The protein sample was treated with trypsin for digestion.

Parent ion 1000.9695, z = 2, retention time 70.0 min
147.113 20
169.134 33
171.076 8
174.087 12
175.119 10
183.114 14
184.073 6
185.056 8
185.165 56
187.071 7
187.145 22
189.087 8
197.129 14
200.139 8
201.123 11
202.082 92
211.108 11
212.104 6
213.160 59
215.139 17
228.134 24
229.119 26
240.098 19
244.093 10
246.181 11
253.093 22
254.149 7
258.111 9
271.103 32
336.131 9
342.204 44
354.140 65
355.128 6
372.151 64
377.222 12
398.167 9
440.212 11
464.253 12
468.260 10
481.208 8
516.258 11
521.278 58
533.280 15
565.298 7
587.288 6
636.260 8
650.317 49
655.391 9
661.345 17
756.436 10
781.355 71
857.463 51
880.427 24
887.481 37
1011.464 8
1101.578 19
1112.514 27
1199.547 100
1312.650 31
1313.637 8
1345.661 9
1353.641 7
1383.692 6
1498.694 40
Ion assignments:
147.113 y1+
246.181 y2+
377.222 y3+
464.253 y4+
521.278 y5+
650.317 y6+
781.355 y7+
880.427 y8+
1011.464 y9+
1112.514 y10+
1199.547 y11+
1498.694 y14+
202.082 b2+
184.073 b2-H2O+
185.056 b2-NH3+
271.103 b3-H2O+
372.151 b4-H2O+
174.087 a2+
171.076 internal-ST-H2O
183.114 internal-LS-H2O
187.071 internal-DA
187.145 internal-TI-CO
189.087 internal-ST
197.129 internal-TI-H2O
201.123 internal-LS
215.139 internal-TI
229.119 internal-ID
Plausible peptides:
1. NSSTIDALSTMVMEGSMVK (0.99)
Theoretical neutral mass: 1999.9264 Da | Precursor mass error: -1.0 ppm | Explained intensity: 53% | Bonds covered: 13 of 18 | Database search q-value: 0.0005 | Precursor neutral mass: 1999.924 Da